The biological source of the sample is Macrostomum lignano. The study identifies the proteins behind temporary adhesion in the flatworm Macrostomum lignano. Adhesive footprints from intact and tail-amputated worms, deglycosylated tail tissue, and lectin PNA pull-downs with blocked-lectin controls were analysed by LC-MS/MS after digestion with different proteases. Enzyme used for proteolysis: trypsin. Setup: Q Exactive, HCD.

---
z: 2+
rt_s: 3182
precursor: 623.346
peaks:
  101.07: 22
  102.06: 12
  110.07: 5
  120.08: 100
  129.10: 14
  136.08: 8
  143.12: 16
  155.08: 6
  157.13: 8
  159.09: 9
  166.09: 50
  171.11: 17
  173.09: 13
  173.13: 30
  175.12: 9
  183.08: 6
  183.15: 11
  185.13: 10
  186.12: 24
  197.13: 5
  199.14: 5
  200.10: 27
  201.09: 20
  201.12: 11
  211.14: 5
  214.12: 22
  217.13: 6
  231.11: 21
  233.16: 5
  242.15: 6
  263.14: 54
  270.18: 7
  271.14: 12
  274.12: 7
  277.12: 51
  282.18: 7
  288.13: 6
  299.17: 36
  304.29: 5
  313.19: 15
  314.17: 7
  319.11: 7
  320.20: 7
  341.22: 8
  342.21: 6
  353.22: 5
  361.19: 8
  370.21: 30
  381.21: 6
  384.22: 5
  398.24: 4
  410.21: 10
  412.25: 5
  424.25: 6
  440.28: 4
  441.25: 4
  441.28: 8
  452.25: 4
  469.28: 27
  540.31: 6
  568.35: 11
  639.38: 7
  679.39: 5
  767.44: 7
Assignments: 166.09 = y1; 171.11 = b2; 299.17 = b3; 370.21 = b4; 469.28 = b5; 568.35 = b6; 639.38 = b7; 767.44 = b8; 277.12 = y2-18; 452.25 = b5-17; 143.12 = a2; 342.21 = a4; 441.28 = a5; 270.18 = AVV internal; 271.14 = AQA internal; 313.19 = AQL internal; 314.17 = LAE internal; 341.22 = AVVA internal; 384.22 = AQLA internal; 398.24 = QAVV internal; 412.25 = VAQL internal; 101.07 = imm. Q; 102.06 = imm. E; 120.08 = imm. F
Candidate peptides:
- VAQAVVAQLAEF [99%]
Modifications: none | Explained intensity: 52% | Bonds covered: 8 of 11 | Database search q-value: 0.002 | Order not fixed by the main ion series: V1-A2, L9-E11